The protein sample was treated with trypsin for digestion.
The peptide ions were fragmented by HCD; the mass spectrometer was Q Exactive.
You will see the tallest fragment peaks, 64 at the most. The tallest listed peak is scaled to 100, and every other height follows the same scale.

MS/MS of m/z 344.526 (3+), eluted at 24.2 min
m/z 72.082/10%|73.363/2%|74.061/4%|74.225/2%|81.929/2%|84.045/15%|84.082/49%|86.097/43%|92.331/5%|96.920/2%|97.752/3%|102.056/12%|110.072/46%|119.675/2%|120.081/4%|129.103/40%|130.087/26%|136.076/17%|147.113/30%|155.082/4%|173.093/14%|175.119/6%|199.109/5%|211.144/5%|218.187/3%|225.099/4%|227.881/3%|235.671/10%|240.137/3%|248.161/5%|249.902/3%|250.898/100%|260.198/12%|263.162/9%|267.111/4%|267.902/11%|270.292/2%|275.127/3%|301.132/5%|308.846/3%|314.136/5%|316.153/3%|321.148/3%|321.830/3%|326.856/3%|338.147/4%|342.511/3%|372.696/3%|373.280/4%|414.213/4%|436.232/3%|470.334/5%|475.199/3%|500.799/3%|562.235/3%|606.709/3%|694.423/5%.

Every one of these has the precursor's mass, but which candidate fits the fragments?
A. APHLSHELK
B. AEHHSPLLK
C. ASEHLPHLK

Selected: B, AEHHSPLLK.

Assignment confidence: probable, 90%
Annotated peaks:
  74.061 y1++
  84.045 immonium E-H2O
  84.082 immonium K-NH3
  86.097 immonium L/I
  102.056 immonium E
  110.072 immonium H
  129.103 y1-H2O
  130.087 y1-NH3
  147.113 y1
  173.093 a2
  235.671 y4++
  260.198 y2
  321.148 b6-H2O++
  338.147 b3
  373.280 y3
  470.334 y4
  475.199 b4
  562.235 b5
  694.423 y6